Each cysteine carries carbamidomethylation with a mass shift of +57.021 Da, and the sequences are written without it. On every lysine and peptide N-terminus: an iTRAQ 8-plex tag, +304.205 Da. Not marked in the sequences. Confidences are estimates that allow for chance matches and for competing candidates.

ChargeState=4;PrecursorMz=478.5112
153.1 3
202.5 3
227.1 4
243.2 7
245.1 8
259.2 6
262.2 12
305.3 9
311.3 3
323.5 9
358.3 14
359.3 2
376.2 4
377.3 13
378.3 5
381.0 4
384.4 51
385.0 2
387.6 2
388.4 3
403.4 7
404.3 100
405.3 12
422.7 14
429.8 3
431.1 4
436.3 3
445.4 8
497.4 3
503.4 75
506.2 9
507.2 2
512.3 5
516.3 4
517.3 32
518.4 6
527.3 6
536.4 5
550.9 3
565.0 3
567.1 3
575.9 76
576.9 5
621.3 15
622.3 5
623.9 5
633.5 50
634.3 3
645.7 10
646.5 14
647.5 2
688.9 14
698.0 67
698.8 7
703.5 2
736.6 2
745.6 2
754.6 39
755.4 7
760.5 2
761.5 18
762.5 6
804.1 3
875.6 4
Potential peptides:
1. VIEDPKDEDSR [0.99]
PTMs: only the fixed ones; Calculated monoisotopic mass: 1910.0206 Da; Precursor mass error: -2.6 ppm; Matched intensity: 80%; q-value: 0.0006; Protein: tRNA (guanine(37)-N1)-methyltransferase (Trmt5, A6HC55); Protein positions: 118-128; Neutral mass: 1910.016 Da; Order not fixed by the main ion series: S10-R11
Peak labels:
- 245.1: y2-NH3
- 262.2: y2
- 311.3: y5^2
- 377.3: y3
- 384.4: y7^3
- 404.3: b1
- 405.3: b1 iso1
- 422.7: y8^3
- 429.8: b5^2
- 503.4: y10^3
- 506.2: y4
- 507.2: y4 iso1
- 517.3: b2
- 518.4: b2 iso1
- 527.3: y6^2
- 575.9: y7^2
- 621.3: y5
- 622.3: y5 iso1
- 633.5: y8^2
- 645.7: b6^2
- 646.5: b3
- 647.5: b3 iso1
- 688.9: y9-H2O^2
- 698.0: y9^2
- 703.5: b7^2
- 754.6: y10^2
- 761.5: b4
- 762.5: b4 iso1

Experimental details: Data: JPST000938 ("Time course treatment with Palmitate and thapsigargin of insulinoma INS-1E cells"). The sample is from Rattus rattus. Conditions of this sample: material: INS-1E insulinoma cells; strain: INS-1E. Peptides were generated by digestion with trypsin. Instrument and fragmentation method: LTQ Orbitrap Velos, CID. Fragment m/z values are accurate only to about 0.5.